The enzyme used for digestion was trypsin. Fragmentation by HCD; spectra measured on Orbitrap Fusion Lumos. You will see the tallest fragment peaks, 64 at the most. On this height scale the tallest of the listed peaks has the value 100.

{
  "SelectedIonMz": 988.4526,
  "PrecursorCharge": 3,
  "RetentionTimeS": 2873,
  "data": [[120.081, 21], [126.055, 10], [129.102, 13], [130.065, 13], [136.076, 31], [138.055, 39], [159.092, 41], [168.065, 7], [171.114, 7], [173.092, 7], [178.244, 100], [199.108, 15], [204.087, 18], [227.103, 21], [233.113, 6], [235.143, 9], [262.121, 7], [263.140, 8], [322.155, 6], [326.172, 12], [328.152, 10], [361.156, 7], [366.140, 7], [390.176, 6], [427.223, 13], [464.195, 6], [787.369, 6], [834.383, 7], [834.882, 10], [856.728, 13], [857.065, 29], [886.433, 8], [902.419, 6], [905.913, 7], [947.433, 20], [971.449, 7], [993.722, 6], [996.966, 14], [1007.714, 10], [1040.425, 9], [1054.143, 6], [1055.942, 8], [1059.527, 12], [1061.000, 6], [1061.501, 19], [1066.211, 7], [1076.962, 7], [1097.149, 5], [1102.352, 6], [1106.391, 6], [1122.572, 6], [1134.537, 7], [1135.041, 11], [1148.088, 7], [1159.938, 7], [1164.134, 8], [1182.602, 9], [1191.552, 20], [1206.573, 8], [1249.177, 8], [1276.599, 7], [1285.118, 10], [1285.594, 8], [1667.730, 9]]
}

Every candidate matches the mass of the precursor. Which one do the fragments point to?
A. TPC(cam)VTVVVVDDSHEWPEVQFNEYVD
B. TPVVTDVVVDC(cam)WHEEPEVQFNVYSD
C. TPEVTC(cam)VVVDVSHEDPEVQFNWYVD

Choose C, TPEVTC(cam)VVVDVSHEDPEVQFNWYVD. Counting the matched b and y ions gives 2 for A, 4 for B and 12 for C.

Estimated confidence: firm, 99%
Peak identities: 120.081 Imm-F | 136.076 Imm-Y | 159.092 Imm-W | 171.114 a2 | 199.108 b2 | 233.113 y2 | 326.172 internal-PEV | 328.152 b3 | 361.156 internal-VTC(cam) | 390.176 internal-QFN | 427.223 b4 | 464.195 internal-NWY | 787.369 b7 | 834.383 b15++ | 834.882 b15++ 13C | 886.433 b8 | 947.433 b17++ | 996.966 b18++ | 1061.000 b19++ | 1134.537 b20++ | 1135.041 b20++ 13C | 1191.552 b21++